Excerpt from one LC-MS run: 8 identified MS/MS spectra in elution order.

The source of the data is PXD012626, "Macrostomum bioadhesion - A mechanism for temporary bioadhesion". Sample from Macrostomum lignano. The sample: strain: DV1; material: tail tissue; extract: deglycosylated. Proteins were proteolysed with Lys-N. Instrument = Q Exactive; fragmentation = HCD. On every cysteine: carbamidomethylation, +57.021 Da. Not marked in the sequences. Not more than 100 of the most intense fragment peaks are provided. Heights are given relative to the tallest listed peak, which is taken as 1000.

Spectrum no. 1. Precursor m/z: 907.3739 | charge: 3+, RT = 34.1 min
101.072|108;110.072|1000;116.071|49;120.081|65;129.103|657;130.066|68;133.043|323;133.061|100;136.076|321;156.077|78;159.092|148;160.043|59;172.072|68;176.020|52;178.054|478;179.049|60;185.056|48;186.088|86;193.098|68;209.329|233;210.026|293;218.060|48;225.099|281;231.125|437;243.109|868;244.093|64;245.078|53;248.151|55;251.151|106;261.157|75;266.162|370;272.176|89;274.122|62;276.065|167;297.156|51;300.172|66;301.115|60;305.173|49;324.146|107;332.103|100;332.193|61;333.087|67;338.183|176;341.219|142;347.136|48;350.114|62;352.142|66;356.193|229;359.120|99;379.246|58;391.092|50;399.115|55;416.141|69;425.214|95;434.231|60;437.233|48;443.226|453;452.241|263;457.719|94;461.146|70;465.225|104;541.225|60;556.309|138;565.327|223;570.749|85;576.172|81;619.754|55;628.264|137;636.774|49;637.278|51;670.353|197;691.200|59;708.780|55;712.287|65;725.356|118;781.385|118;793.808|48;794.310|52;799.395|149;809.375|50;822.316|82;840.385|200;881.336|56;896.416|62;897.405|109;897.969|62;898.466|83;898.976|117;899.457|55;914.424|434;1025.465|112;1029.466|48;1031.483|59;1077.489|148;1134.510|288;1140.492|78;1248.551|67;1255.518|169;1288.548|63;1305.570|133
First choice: KHWLCDGQDDCGNGYDENLSLHS, probability 99%
Precursor mass error: -1.0 ppm
Cleavages seen: 20 of 22
Identified fragments: [(243.11, "y2 +HS"), (356.19, "y3 +L"), (443.23, "y4 +S"), (556.31, "y5 +L"), (670.35, "y6 +N"), (799.40, "y7 +E"), (914.42, "y8 +D"), (457.72, "y8(2+)"), (1077.49, "y9 +Y"), (1134.51, "y10 +G"), (1248.55, "y11 +N"), (1305.57, "y12 +G"), (266.16, "b2 +KH"), (452.24, "b3 +W"), (565.33, "b4 +L"), (725.36, "b5 +C"), (840.39, "b6 +D"), (897.41, "b7 +G"), (1025.47, "b8 +Q"), (1140.49, "b9 +D"), (570.75, "b9(2+)"), (1255.52, "b10 +D"), (628.26, "b10(2+)"), (793.81, "b13(2+) +CGN"), (822.32, "b14(2+) +G"), (225.10, "y2-H2O"), (338.18, "y3-H2O"), (425.21, "y4-H2O"), (781.39, "y7-H2O"), (896.42, "y8-H2O"), (1288.55, "y12-NH3"), (248.15, "b2-H2O"), (434.23, "b3-H2O"), (619.75, "b10-NH3(2+)"), (172.07, "internal-GN"), (186.09, "internal-GQ"), (218.06, "internal-CG"), (244.09, "internal-QD"), (245.08, "internal-DE"), (251.15, "internal-LH"), (272.18, "internal-WL-CO"), (274.12, "internal-LC"), (276.07, "internal-CD"), (300.17, "internal-WL"), (301.12, "internal-DGQ"), (324.15, "internal-HW"), (332.10, "internal-CGN"), (333.09, "internal-CDG"), (359.12, "internal-QDD"), (391.09, "internal-DDC"), (416.14, "internal-DGQD"), (437.23, "internal-HWL"), (461.15, "internal-CDGQ"), (101.07, "Q immonium"), (110.07, "H immonium"), (133.04, "C(cam) immonium"), (136.08, "Y immonium"), (159.09, "W immonium"), (794.31, "b13(2+)+i")]

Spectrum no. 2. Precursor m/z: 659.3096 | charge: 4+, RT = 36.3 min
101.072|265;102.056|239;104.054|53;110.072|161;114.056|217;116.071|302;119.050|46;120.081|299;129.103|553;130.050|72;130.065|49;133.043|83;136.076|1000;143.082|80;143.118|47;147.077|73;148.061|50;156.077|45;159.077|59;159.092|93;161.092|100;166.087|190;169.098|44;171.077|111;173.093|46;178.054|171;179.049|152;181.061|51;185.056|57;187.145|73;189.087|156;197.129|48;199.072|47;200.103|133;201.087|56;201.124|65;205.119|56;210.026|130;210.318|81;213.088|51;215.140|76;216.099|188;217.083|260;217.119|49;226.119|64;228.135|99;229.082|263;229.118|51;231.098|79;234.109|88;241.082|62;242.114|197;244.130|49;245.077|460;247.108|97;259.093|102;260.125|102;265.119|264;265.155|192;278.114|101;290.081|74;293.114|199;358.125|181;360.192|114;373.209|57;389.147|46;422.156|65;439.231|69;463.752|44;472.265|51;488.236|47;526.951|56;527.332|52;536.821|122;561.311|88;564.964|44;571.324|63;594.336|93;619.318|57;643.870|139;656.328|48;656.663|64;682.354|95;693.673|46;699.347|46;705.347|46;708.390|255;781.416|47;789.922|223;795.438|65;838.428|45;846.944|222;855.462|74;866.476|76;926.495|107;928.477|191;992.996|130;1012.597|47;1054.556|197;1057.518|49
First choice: [+42.0106]-ADEYEEYNYEVDRLGGKGGKGRS, probability 99%
Precursor mass error: +3.8 ppm
Cleavages seen: 13 of 22
Identified fragments: [(561.31, "y6"), (536.82, "y11(2+)"), (594.34, "y12(2+) +D"), (643.87, "y13(2+) +V"), (708.39, "y14(2+) +E"), (789.92, "y15(2+) +Y"), (526.95, "y15(3+)"), (846.94, "y16(2+) +N"), (564.96, "y16(3+)"), (928.48, "y17(2+) +Y"), (619.32, "y17(3+)"), (993.00, "y18(2+) +E"), (1057.52, "y19(2+) +E"), (705.35, "y19(3+)"), (114.06, "b1 +[+42.0106]-A"), (229.08, "b2 +D"), (358.13, "b3 +E"), (781.42, "y15-NH3(2+)"), (838.43, "y16-NH3(2+)"), (201.09, "a2"), (228.14, "internal-LGG"), (422.16, "internal-EYE"), (102.06, "E immonium"), (136.08, "Y immonium")]

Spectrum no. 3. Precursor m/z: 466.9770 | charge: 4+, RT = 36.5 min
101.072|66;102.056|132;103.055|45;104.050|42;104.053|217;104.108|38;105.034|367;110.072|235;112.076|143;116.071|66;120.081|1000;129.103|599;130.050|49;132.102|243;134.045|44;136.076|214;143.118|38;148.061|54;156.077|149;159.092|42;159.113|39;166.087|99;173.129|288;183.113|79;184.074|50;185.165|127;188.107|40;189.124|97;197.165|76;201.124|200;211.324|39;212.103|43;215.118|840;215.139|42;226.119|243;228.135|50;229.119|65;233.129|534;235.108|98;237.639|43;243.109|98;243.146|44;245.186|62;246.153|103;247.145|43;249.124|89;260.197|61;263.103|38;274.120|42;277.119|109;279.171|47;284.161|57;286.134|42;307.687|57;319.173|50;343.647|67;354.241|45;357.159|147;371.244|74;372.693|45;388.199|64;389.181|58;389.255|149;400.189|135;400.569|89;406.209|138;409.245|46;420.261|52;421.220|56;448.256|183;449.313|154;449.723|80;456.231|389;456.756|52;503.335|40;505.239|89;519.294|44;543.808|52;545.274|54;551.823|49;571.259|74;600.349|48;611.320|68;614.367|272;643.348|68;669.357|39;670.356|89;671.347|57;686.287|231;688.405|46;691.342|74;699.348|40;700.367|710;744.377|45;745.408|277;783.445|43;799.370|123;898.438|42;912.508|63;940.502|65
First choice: KNYIGDFEVIDDHRSG, probability 99%
Precursor mass error: +2.0 ppm
Cleavages seen: 10 of 15
Identified fragments: [(319.17, "y3 +RSG"), (456.23, "y4 +H"), (571.26, "y5 +D"), (286.13, "y5(2+)"), (686.29, "y6 +D"), (343.65, "y6(2+)"), (799.37, "y7 +I"), (400.19, "y7(2+)"), (898.44, "y8 +V"), (449.72, "y8(2+)"), (243.15, "b2 +KN"), (406.21, "b3 +Y"), (519.29, "b4 +I"), (691.34, "b6 +GD"), (505.24, "y9-H2O(2+)"), (226.12, "b2-NH3"), (388.20, "b3-H2O"), (389.18, "b3-NH3"), (102.06, "E immonium"), (110.07, "H immonium"), (120.08, "F immonium"), (136.08, "Y immonium")]

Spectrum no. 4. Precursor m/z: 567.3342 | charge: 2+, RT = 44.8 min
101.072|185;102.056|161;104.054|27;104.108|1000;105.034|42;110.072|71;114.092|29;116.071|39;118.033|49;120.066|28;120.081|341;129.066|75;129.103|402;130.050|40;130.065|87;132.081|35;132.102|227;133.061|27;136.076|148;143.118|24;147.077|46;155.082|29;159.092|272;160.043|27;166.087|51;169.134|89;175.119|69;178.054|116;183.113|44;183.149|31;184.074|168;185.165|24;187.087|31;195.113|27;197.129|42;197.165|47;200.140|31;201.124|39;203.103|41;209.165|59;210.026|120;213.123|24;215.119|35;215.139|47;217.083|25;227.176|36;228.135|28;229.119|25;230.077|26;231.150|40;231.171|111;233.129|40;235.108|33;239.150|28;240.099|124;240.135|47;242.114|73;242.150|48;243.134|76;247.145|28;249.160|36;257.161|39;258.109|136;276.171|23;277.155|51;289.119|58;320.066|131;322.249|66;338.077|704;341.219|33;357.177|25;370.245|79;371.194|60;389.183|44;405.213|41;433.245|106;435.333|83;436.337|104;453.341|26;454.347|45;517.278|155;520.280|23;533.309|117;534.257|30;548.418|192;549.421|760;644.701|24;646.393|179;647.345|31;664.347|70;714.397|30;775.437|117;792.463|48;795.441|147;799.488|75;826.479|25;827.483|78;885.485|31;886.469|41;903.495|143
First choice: KQLYLEQVL, probability 90%
Precursor mass error: +4.1 ppm
Cleavages seen: 7 of 8
Identified fragments: [(132.10, "y1 +L"), (231.17, "y2 +V"), (257.16, "b2 +KQ"), (370.25, "b3 +L"), (533.31, "b4 +Y"), (646.39, "b5 +L"), (775.44, "b6 +E"), (903.50, "b7 +Q"), (114.09, "y1-H2O"), (341.22, "y3-H2O"), (239.15, "b2-H2O"), (240.14, "b2-NH3"), (885.49, "b7-H2O"), (886.47, "b7-NH3"), (101.07, "Q immonium"), (102.06, "E immonium"), (136.08, "Y immonium")]

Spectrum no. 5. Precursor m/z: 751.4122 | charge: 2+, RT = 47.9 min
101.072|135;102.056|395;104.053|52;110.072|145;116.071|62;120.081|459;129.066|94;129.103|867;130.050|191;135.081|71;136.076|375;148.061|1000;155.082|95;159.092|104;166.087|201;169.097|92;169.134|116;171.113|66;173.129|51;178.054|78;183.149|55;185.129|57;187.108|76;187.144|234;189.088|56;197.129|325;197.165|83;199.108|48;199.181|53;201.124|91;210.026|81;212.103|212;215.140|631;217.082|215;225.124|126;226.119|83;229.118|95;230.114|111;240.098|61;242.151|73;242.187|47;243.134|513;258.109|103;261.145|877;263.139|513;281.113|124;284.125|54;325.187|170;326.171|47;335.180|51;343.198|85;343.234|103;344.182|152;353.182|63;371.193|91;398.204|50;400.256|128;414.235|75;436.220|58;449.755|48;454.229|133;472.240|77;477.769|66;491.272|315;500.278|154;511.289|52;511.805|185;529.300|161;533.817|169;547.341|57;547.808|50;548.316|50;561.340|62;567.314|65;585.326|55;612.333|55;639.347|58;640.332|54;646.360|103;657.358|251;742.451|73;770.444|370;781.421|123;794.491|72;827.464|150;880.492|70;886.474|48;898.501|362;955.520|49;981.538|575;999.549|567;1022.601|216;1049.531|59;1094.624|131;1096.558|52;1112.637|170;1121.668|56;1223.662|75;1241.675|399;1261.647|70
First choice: KSALEQIGATIEIE, probability 99%
Precursor mass error: +4.2 ppm
Cleavages seen: 10 of 13
Identified fragments: [(148.06, "y1 +E"), (261.15, "y2 +I"), (400.26, "b4"), (529.30, "b5 +E"), (657.36, "b6 +Q"), (770.44, "b7 +I"), (827.46, "b8 +G"), (414.24, "b8(2+)"), (898.50, "b9 +A"), (449.76, "b9(2+)"), (999.55, "b10 +T"), (500.28, "b10(2+)"), (1112.64, "b11 +I"), (1241.68, "b12 +E"), (130.05, "y1-H2O"), (243.13, "y2-H2O"), (955.52, "y9-H2O"), (199.11, "b2-NH3"), (511.29, "b5-H2O"), (639.35, "b6-H2O"), (640.33, "b6-NH3"), (880.49, "b9-H2O"), (981.54, "b10-H2O"), (491.27, "b10-H2O(2+)"), (1094.62, "b11-H2O"), (1223.66, "b12-H2O"), (612.33, "b12-H2O(2+)"), (742.45, "a7"), (129.07, "internal-GA"), (171.11, "internal-IG"), (185.13, "internal-AL"), (187.14, "internal-TI-CO"), (197.13, "internal-TI-H2O"), (212.10, "internal-GAT-H2O"), (215.14, "internal-TI"), (230.11, "internal-GAT"), (240.10, "internal-EQ-H2O"), (242.15, "internal-QI"), (258.11, "internal-EQ"), (326.17, "internal-TIE-H2O"), (343.20, "internal-IGAT"), (344.18, "internal-TIE"), (353.18, "internal-LEQ-H2O"), (371.19, "internal-LEQ"), (101.07, "Q immonium"), (102.06, "E immonium")]

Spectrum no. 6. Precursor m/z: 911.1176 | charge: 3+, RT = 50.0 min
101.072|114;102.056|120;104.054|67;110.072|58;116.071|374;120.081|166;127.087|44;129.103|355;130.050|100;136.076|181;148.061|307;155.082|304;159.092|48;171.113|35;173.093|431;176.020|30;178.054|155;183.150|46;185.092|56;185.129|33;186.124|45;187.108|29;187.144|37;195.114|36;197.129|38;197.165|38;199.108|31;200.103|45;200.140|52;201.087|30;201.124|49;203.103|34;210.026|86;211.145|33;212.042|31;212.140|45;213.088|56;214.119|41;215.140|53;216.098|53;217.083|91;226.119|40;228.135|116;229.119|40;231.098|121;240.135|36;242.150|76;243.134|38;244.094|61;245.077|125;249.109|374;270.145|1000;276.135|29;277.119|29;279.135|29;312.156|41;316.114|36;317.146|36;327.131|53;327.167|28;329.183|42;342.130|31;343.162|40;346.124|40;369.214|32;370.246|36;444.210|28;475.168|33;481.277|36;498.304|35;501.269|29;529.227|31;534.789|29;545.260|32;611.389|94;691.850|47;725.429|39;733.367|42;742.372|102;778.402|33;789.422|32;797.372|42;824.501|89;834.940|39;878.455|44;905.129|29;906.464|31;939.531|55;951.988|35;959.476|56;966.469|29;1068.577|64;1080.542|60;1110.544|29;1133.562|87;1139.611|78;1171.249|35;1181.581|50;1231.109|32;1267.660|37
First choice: KQLQINVDEAQDTLAAATTNLDETE, probability 99%
Precursor mass error: +4.2 ppm
Cleavages seen: 13 of 24
Identified fragments: [(148.06, "y1 +E"), (249.11, "y2 +T"), (370.25, "b3 +KQL"), (498.30, "b4 +Q"), (611.39, "b5 +I"), (725.43, "b6 +N"), (824.50, "b7 +V"), (939.53, "b8 +D"), (1068.58, "b9 +E"), (534.79, "b9(2+)"), (1139.61, "b10 +A"), (1267.66, "b11 +Q"), (691.85, "b12(2+) +D"), (742.37, "b13(2+) +T"), (130.05, "y1-H2O"), (231.10, "y2-H2O"), (475.17, "y4-H2O"), (240.14, "b2-NH3"), (481.28, "b4-NH3"), (733.37, "b13-H2O(2+)"), (214.12, "internal-AAA"), (316.11, "internal-DEA"), (317.15, "internal-TTN"), (329.18, "internal-TNL"), (343.16, "internal-NLD"), (346.12, "internal-DET"), (444.21, "internal-TNLD"), (101.07, "Q immonium"), (102.06, "E immonium")]

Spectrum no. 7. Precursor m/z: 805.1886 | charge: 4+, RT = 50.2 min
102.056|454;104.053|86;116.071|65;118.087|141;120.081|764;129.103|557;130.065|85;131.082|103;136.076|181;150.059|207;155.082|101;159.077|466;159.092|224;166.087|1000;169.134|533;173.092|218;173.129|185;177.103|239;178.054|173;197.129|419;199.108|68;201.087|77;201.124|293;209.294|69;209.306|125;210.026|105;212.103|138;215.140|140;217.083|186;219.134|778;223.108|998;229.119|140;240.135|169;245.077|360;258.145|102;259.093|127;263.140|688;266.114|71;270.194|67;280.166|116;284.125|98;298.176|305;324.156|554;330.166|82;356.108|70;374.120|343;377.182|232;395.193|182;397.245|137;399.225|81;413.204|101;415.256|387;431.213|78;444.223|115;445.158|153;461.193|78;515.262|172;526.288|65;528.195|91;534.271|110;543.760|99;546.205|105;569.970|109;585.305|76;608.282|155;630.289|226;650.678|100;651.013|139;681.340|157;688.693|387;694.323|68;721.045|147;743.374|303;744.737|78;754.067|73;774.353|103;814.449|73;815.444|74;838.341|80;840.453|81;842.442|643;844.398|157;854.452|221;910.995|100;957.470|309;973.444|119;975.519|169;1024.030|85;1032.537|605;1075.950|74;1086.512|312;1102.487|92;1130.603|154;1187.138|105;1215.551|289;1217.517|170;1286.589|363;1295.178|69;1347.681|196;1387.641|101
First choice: KTDVQFLQHRGPSNVIENPVLSELTPVTV, probability 90%
Precursor mass error: +3.4 ppm
Cleavages seen: 12 of 28
Identified fragments: [(118.09, "y1 +V"), (219.13, "y2 +T"), (415.26, "y4 +PV"), (173.09, "b3(2+) +KTD"), (854.45, "b15(2+)"), (569.97, "b15(3+)"), (911.00, "b16(2+) +I"), (975.52, "b17(2+) +E"), (650.68, "b17(3+)"), (1032.54, "b18(2+) +N"), (688.69, "b18(3+)"), (721.05, "b19(3+) +P"), (1130.60, "b20(2+) +V"), (754.07, "b20(3+)"), (1187.14, "b21(2+) +L"), (1295.18, "b23(2+) +SE"), (201.12, "y2-H2O"), (397.25, "y4-H2O"), (814.45, "b7-H2O"), (1024.03, "b18-NH3(2+)"), (280.17, "internal-TPV-H2O"), (298.18, "internal-TPV"), (330.17, "internal-LSE"), (399.23, "internal-TPVT"), (431.21, "internal-SELT"), (526.29, "internal-PVLSE"), (102.06, "E immonium"), (120.08, "F immonium"), (651.01, "b17(3+)+i")]

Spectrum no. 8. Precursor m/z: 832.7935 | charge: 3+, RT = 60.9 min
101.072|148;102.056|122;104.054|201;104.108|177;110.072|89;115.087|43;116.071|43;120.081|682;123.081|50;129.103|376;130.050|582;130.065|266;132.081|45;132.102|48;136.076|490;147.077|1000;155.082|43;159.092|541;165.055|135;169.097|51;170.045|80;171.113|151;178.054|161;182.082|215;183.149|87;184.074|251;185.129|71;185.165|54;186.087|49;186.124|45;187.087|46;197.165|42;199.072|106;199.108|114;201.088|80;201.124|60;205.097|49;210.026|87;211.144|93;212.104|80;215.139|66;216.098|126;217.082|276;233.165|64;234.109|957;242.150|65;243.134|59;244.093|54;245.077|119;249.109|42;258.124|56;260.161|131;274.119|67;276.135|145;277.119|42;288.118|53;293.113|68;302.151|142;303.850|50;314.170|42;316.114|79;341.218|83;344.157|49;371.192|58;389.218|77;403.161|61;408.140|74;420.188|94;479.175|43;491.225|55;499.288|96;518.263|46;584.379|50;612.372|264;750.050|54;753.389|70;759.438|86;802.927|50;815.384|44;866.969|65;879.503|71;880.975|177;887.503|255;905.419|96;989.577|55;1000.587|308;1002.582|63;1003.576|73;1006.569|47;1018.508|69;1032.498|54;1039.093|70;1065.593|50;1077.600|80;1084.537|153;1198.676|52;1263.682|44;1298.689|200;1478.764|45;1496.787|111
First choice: KGIAEIFQLPTPNIDRVLAWSQ, probability 99%
Precursor mass error: +2.0 ppm
Cleavages seen: 11 of 21
Identified fragments: [(147.08, "y1 +Q"), (234.11, "y2 +S"), (420.19, "y3 +W"), (491.23, "y4 +A"), (1298.69, "y11"), (1496.79, "y13 +PT"), (186.12, "b2 +KG"), (499.29, "b5 +IAE"), (612.37, "b6 +I"), (759.44, "b7 +F"), (887.50, "b8 +Q"), (1000.59, "b9 +L"), (1198.68, "b11 +PT"), (1003.58, "b18(2+)"), (1039.09, "b19(2+) +A"), (130.05, "y1-NH3"), (216.10, "y2-H2O"), (217.08, "y2-NH3"), (403.16, "y3-NH3"), (1478.76, "y13-H2O"), (169.10, "b2-NH3"), (584.38, "a6"), (171.11, "internal-GI"), (183.15, "internal-LP-CO"), (185.13, "internal-IA"), (199.11, "internal-PT"), (201.09, "internal-AE"), (211.14, "internal-LP"), (212.10, "internal-PN"), (215.14, "internal-EI-CO"), (242.15, "internal-QL"), (243.13, "internal-EI"), (258.12, "internal-AW"), (274.12, "internal-WS"), (276.14, "internal-FQ"), (314.17, "internal-IAE"), (371.19, "internal-GIAE"), (389.22, "internal-IFQ"), (518.26, "internal-EIFQ"), (101.07, "Q immonium"), (102.06, "E immonium"), (120.08, "F immonium"), (159.09, "W immonium")]